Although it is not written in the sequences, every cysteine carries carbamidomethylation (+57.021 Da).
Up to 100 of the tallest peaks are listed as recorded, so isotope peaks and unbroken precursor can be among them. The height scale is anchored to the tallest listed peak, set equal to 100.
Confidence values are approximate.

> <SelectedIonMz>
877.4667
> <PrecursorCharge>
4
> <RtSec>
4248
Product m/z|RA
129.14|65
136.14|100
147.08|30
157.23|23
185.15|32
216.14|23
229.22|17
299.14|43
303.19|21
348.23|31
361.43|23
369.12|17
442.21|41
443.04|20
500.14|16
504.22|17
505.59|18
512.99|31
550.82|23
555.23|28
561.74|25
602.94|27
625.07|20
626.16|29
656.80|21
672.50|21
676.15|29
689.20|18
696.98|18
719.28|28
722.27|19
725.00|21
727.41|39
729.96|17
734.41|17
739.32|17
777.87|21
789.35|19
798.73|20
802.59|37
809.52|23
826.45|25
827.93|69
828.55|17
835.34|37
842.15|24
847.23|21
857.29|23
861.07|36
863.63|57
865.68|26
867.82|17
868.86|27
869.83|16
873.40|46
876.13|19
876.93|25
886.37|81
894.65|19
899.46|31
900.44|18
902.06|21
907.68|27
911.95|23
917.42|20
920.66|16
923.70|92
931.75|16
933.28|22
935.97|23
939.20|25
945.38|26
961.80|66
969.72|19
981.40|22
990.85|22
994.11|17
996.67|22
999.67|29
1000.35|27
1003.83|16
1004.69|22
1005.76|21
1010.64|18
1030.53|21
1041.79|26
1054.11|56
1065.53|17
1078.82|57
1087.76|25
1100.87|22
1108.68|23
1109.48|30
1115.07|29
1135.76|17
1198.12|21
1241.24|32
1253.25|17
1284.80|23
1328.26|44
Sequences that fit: {"ALYYDLISSPDIHGTYKELLDTVTAPQKNLK": "confident"}
PTMs: none | Mass error: +0.9 ppm | Bonds covered: 11 of 30 | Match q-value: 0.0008 | From protein: Pigment epithelium-derived factor (SERPINF1, P36955) | Position in protein: 107-137 | Order taken from the database: A1-L2, Y4-L6, P10-I12, H13-K17, E18-V23, T24-A25, P26-L30
Fragment assignments: 129.14 = y1-H2O; 136.14 = Y immonium; 147.08 = y1; 185.15 = b2; 348.23 = b3; 727.41 = y6; 739.32 = b6; 827.93 = y22+++; 899.46 = y8; 900.44 = y8 iso1; 923.70 = y25+++; 969.72 = b17++; 1054.11 = y28+++; 1078.82 = y19++; 1241.24 = y22++; 1284.80 = y23++; 1328.26 = y24++

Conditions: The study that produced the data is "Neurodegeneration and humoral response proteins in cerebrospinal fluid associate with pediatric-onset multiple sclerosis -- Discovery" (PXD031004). This sample is of Homo sapiens origin. Conditions of this sample: material: cerebrospinal fluid; time: first demyelinating attack. Enzyme: trypsin. For these measurements the instrument was Orbitrap Fusion. Fragment tolerance: 0.5 m/z.